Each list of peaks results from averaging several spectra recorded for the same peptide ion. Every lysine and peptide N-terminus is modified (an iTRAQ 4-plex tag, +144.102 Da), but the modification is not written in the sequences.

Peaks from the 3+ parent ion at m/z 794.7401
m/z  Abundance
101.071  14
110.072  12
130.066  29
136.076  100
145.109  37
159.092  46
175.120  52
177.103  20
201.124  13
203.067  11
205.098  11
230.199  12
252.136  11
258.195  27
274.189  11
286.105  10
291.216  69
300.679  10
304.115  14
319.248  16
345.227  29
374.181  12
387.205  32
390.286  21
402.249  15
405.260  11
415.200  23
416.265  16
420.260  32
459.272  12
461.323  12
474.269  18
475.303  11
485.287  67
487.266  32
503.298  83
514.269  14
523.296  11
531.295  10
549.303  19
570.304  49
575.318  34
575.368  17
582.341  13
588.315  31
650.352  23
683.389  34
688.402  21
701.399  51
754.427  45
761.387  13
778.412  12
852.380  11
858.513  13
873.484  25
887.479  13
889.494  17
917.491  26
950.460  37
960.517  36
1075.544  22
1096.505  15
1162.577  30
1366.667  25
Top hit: ITGSPPGYVGFSDSGQLTEAVR [99%]
PTMs: only the fixed ones | Molecular formula: C102[13C]3H164N27[15N]O35 | Theoretical neutral mass: 2381.1985 Da | Matched intensity: 53% | Order taken from the database: T2-G3, P5-G7, G10-F11, G15-Q16
Marked peaks: imm Q (101.071) | imm Y (136.076) | cleaved tag (145.109) | y1 (175.120) | int GF-CO (177.103) | int SD (203.067) | int GF (205.098) | a1 (230.199) | int PPG (252.136) | b1 (258.195) | y2 (274.189) | y3 (345.227) | int PPGY (415.200) | b3 (416.265) | y4 (474.269) | a4 (475.303) | b4-H2O (485.287) | b4 (503.298) | int PPGYV (514.269) | y5 (575.318) | b5-H2O (582.341) | y6 (688.402) | b7 (754.427) | y8 (873.484) | a8 (889.494) | b8 (917.491) | y9 (960.517) | y10 (1075.544) | y11 (1162.577) | y13 (1366.667)

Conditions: Sample origin: Plasmodium falciparum. Peptide fragmentation: HCD.